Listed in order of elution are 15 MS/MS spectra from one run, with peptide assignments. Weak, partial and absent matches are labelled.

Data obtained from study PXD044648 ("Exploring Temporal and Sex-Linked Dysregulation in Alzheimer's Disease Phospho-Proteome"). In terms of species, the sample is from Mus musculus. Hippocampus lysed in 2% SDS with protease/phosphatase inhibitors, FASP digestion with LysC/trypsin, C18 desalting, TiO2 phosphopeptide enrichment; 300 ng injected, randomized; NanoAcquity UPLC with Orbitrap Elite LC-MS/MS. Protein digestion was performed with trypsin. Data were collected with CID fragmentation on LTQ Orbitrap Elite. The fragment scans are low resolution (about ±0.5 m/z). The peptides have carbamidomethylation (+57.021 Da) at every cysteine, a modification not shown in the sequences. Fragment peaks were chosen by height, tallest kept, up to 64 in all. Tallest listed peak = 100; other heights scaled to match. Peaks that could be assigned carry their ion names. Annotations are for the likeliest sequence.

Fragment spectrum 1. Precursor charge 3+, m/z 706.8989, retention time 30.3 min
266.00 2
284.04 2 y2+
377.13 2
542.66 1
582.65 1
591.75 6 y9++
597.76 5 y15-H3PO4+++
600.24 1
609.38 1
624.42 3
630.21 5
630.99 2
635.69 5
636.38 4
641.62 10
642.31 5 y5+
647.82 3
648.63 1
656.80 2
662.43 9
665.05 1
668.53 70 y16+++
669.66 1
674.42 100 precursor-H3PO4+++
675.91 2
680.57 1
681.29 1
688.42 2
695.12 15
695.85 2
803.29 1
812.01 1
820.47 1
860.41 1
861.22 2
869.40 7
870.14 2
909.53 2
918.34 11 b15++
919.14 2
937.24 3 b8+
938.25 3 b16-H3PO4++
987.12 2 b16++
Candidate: DDS(ph)HSAEDS(ph)EDEKDDHK [likely, 75%] / DDSHS(ph)AEDS(ph)EDEKDDHK [long shot, 20%]

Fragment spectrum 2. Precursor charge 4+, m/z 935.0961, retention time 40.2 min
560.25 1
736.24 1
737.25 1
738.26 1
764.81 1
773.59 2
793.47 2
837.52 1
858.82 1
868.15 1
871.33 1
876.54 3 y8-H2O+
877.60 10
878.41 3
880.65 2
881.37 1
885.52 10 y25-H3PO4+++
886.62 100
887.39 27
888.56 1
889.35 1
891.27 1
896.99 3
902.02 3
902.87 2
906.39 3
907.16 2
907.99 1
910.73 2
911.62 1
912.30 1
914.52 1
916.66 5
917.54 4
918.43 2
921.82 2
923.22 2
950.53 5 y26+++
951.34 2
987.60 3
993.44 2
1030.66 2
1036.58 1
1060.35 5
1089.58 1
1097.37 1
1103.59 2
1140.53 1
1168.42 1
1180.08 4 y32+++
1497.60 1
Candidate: AETEEAEEPEEDGEDNASGS(ph)ASKHS(ph)PTEDDESAK [long shot, 15%] / AETEEAEEPEEDGEDNASGSAS(ph)KHS(ph)PTEDDESAK [long shot, 15%] / AETEEAEEPEEDGEDNASGSASKHS(ph)PTEDDES(ph)AK [long shot, 15%] / AETEEAEEPEEDGEDNAS(ph)GSASKHS(ph)PTEDDESAK [long shot, 10%]

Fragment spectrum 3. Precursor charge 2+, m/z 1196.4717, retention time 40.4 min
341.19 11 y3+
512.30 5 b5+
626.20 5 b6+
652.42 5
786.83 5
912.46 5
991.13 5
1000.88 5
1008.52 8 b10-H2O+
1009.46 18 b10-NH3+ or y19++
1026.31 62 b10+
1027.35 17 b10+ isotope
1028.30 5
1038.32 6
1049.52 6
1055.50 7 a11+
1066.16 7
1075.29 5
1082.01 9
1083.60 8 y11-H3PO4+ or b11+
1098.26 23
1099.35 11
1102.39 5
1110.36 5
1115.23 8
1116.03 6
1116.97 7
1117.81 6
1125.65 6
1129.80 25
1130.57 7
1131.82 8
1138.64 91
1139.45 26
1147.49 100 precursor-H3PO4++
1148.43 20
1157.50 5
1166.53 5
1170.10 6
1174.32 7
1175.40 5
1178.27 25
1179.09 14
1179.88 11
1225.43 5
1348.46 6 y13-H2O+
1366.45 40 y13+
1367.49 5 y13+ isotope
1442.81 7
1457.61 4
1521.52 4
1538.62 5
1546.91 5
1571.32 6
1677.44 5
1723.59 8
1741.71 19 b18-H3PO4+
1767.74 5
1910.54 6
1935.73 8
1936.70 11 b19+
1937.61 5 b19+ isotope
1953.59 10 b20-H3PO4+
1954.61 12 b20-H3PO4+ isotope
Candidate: TGSEHNGPMDGQSGSETS(ph)PDPPK [very likely, 85%] / TGSEHNGPMDGQSGSET(ph)SPDPPK [long shot, 5%]

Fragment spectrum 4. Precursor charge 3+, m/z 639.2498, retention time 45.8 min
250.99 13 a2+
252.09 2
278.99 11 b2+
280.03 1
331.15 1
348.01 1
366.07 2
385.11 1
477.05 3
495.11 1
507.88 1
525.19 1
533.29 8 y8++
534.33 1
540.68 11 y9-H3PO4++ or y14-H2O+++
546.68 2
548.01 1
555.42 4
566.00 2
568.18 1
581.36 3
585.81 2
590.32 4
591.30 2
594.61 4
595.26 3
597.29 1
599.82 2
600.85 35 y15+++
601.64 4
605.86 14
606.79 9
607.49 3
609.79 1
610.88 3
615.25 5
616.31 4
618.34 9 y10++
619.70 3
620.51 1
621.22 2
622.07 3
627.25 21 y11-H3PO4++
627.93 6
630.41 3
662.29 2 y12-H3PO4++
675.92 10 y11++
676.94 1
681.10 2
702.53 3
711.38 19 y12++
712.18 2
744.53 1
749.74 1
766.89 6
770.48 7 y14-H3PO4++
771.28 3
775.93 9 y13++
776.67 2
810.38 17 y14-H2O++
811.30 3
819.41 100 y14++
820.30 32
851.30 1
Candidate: DYSEADGLS(ph)ERTT(ph)PSK [toss-up, 60%] / DYSEADGLSERT(ph)T(ph)PSK [long shot, 15%] / DYSEADGLS(ph)ERT(ph)TPSK [long shot, 10%] / DYSEADGLS(ph)ERTTPS(ph)K [long shot, 5%]

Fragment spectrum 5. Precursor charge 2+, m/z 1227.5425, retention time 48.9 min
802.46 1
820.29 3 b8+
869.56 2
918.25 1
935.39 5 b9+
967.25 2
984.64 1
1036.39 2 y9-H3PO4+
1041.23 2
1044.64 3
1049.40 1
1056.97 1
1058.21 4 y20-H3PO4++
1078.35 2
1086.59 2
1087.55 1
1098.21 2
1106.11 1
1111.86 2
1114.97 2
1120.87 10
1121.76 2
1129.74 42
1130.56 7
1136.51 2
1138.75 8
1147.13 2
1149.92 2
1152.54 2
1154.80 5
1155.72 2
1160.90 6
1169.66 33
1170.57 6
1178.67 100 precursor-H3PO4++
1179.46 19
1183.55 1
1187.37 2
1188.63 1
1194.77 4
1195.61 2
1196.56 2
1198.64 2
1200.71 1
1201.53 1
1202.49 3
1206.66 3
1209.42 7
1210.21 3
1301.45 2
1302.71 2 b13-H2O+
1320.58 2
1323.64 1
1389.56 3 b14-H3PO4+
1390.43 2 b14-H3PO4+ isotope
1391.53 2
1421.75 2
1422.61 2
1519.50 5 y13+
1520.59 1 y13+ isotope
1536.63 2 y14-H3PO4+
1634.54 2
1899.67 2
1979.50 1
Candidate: LQHTGPADDGATRS(ph)PSIDS(ph)IQK [toss-up, 60%] / LQHTGPADDGATRS(ph)PS(ph)IDSIQK [long shot, 35%]

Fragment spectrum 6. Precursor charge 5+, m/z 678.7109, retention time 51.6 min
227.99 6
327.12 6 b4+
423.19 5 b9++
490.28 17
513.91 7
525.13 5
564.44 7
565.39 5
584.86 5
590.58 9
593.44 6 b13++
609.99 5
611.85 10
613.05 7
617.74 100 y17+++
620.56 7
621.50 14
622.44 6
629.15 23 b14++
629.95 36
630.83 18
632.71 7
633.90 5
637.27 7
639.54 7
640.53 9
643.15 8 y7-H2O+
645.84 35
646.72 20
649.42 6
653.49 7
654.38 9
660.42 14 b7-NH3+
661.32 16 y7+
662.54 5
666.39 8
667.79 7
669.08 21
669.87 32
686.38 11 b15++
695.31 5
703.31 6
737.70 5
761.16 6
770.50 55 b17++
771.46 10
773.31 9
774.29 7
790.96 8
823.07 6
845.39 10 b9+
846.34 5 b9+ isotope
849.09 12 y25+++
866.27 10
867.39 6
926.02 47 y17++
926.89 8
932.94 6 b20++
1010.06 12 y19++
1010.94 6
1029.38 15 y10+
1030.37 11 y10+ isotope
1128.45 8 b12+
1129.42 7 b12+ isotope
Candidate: ASAPRPPPAPADGADPAPVEES(ph)EARPDGEGSPSK [toss-up, 40%] / ASAPRPPPAPADGADPAPVEESEARPDGEGS(ph)PSK [toss-up, 40%] / ASAPRPPPAPADGADPAPVEESEARPDGEGSPS(ph)K [long shot, 10%]

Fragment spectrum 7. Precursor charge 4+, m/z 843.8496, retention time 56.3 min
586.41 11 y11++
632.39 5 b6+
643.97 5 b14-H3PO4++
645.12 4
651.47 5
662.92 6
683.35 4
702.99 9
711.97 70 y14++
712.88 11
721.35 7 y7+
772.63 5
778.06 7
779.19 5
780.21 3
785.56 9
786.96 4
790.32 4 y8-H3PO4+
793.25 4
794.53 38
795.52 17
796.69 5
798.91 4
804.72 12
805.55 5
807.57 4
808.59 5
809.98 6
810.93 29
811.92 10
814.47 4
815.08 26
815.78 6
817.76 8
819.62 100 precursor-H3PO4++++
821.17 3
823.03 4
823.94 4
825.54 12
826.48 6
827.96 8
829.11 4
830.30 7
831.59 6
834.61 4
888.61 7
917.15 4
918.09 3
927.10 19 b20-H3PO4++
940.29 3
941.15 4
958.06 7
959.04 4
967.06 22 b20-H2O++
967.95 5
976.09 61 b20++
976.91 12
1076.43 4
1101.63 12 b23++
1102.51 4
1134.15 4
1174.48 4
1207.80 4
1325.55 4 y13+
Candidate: SSTEARPGTSTAGT(ph)PDGPEAPPGPDAS(ph)PDASFGK [toss-up, 40%] / SSTEARPGTS(ph)TAGTPDGPEAPPGPDAS(ph)PDASFGK [long shot, 20%] / SSTEARPGTST(ph)AGTPDGPEAPPGPDAS(ph)PDASFGK [long shot, 10%] / SSTEARPGT(ph)STAGTPDGPEAPPGPDAS(ph)PDASFGK [long shot, 10%]

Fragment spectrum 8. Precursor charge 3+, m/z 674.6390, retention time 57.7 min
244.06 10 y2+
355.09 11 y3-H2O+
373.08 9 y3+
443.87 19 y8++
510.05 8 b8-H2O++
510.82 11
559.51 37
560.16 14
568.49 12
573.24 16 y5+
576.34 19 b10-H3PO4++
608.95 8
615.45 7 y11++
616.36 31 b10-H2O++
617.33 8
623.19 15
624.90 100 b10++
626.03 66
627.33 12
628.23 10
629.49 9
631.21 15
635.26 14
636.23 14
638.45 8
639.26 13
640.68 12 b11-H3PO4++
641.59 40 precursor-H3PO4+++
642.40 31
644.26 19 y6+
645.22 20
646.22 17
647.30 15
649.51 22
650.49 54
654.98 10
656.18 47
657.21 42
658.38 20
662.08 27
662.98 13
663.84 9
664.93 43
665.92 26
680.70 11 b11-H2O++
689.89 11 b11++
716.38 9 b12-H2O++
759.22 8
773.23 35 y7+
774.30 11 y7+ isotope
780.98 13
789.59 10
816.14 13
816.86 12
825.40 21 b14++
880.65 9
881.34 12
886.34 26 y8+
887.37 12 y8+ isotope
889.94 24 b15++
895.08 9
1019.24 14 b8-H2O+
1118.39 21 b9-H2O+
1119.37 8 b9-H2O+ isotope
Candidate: EQTRT(ph)PDEVLEAEAEPK [likely, 70%] / EQT(ph)RTPDEVLEAEAEPK [long shot, 30%]

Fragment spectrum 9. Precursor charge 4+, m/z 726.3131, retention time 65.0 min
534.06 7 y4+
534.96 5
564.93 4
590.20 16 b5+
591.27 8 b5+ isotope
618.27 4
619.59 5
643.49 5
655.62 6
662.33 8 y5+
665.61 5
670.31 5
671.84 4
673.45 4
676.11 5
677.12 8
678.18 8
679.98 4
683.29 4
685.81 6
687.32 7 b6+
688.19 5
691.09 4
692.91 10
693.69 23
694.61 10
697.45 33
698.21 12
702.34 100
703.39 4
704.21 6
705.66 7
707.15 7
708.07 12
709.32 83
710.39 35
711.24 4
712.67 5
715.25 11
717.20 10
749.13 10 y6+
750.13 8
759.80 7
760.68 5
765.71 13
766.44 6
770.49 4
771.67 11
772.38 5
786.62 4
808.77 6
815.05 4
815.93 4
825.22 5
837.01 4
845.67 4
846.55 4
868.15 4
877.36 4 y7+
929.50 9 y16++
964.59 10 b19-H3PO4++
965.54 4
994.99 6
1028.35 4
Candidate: ALYLEPSDGVS(ph)PTQETGEAQSQDDER [likely, 70%] / ALYLEPS(ph)DGVSPTQETGEAQSQDDER [long shot, 20%]

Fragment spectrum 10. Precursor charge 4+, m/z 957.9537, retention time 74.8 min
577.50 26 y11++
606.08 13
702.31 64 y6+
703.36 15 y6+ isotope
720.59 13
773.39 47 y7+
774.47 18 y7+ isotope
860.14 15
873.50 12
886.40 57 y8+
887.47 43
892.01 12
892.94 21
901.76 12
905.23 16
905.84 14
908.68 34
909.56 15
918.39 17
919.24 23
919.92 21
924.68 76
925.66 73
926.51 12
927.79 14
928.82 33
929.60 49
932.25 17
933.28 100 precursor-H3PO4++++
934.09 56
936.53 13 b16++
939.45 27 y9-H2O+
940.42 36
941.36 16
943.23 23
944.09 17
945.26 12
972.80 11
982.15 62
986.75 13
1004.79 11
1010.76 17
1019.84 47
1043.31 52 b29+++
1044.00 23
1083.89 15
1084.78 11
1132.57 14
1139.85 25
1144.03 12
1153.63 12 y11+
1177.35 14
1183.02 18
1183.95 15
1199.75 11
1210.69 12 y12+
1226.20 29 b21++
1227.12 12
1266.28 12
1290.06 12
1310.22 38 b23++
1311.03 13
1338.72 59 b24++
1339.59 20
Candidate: VEAIPNS(ph)KSEEETS(ph)PLVTHQNPAGPVAIAPELESK [long shot, 35%] / VEAIPNSKS(ph)EEETS(ph)PLVTHQNPAGPVAIAPELESK [long shot, 25%] / VEAIPNSKSEEET(ph)S(ph)PLVTHQNPAGPVAIAPELESK [long shot, 10%] / VEAIPNS(ph)KS(ph)EEETSPLVTHQNPAGPVAIAPELESK [long shot, 5%]

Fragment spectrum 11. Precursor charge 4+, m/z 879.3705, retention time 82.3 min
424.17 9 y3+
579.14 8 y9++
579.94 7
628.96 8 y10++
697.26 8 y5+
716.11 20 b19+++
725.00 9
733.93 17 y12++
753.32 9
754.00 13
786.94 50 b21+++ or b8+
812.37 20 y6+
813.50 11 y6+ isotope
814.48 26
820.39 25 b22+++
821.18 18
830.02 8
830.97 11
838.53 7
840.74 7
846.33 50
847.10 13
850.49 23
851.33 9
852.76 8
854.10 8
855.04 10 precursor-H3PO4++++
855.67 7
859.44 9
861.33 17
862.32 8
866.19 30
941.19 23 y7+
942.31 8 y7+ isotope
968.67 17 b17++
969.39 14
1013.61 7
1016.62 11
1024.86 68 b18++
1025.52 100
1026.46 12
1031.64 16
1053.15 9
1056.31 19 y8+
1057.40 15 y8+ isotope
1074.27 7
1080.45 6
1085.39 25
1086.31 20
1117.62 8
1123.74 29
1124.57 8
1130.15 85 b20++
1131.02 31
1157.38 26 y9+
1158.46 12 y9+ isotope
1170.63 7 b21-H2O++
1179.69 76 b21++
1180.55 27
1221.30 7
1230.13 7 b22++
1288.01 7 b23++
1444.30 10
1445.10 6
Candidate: HSAESSTSEDNS(ph)PEHPYLPLVTDEDSWYNK [likely, 70%] / HS(ph)AESSTSEDNSPEHPYLPLVTDEDSWYNK [long shot, 5%] / HSAES(ph)STSEDNSPEHPYLPLVTDEDSWYNK [long shot, 5%] / HSAESS(ph)TSEDNSPEHPYLPLVTDEDSWYNK [long shot, 5%]

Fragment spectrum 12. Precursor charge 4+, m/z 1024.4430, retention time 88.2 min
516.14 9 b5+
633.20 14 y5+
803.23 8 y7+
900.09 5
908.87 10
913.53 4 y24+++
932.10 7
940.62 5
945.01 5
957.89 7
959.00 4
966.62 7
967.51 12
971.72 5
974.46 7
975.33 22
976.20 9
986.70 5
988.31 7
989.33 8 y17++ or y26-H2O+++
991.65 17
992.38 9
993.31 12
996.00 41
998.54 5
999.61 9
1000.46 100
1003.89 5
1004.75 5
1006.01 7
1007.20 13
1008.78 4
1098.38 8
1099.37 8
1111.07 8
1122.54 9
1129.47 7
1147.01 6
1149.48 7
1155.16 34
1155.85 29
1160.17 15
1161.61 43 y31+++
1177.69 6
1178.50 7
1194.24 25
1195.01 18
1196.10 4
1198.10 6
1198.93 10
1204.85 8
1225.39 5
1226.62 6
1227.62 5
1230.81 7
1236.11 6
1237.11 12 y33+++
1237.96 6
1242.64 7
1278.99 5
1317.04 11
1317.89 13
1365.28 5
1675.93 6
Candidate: DSALEPVNGEVMDAALKPS(ph)LTTEDEDSTS(ph)EGLEEDLK [long shot, 30%] / DSALEPVNGEVMDAALKPS(ph)LTTEDEDS(ph)TSEGLEEDLK [long shot, 10%] / DS(ph)ALEPVNGEVMDAALKPSLTTEDEDSTS(ph)EGLEEDLK [long shot, 10%] / DSALEPVNGEVMDAALKPSLTTEDEDS(ph)TS(ph)EGLEEDLK [long shot, 5%]

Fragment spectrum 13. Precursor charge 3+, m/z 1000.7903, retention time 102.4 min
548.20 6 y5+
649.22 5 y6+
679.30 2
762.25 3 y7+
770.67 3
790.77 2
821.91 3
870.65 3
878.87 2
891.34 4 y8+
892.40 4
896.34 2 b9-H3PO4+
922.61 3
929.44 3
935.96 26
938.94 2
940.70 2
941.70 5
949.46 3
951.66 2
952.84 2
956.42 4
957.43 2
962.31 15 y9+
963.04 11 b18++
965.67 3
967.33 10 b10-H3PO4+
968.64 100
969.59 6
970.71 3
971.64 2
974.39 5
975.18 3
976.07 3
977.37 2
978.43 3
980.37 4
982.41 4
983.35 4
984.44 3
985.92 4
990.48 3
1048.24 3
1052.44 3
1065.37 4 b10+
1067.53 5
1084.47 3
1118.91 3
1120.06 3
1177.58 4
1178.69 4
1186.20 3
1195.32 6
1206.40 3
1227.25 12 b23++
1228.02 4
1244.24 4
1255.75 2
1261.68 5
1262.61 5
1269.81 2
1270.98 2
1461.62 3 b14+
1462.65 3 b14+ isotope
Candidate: DSELS(ph)PPTSAPSLVSFDDLAELTGQDTK [likely, 75%] / DS(ph)ELSPPTSAPSLVSFDDLAELTGQDTK [long shot, 15%]

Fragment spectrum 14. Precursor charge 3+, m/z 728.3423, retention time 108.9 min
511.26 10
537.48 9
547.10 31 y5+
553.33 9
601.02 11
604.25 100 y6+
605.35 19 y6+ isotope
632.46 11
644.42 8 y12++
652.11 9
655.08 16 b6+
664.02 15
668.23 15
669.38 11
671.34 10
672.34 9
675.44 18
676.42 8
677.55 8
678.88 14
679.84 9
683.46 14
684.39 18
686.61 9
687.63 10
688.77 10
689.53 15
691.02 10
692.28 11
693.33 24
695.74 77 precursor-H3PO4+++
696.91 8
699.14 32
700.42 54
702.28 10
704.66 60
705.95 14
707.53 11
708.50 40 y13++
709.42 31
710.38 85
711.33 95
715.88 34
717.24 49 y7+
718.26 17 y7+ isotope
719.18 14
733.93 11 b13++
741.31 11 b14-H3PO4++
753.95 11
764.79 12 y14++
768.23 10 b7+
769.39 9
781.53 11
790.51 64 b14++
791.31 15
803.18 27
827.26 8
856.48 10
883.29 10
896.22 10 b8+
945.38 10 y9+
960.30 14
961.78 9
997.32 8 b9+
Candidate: SSSS(ph)PELQTLQDILGDLGDK [toss-up, 55%] / S(ph)SSSPELQTLQDILGDLGDK [long shot, 15%] / SSS(ph)SPELQTLQDILGDLGDK [long shot, 15%] / SS(ph)SSPELQTLQDILGDLGDK [long shot, 10%]

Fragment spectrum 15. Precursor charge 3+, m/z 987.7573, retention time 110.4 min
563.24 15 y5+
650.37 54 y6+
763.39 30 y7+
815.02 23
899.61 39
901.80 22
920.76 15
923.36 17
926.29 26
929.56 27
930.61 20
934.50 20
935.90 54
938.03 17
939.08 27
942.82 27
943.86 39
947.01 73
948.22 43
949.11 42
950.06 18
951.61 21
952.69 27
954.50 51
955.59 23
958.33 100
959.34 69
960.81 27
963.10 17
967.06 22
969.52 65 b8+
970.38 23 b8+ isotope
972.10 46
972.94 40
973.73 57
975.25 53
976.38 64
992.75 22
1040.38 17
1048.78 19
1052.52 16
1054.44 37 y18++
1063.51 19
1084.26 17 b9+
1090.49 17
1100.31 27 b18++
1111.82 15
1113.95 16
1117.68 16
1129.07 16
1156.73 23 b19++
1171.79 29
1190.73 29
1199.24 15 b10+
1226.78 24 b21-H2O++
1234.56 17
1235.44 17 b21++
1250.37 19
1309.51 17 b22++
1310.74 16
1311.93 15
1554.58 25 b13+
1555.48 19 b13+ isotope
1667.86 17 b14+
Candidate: DLLDDS(ph)DDDDIEILEECIISAM(ox)PTK [very likely, 90%]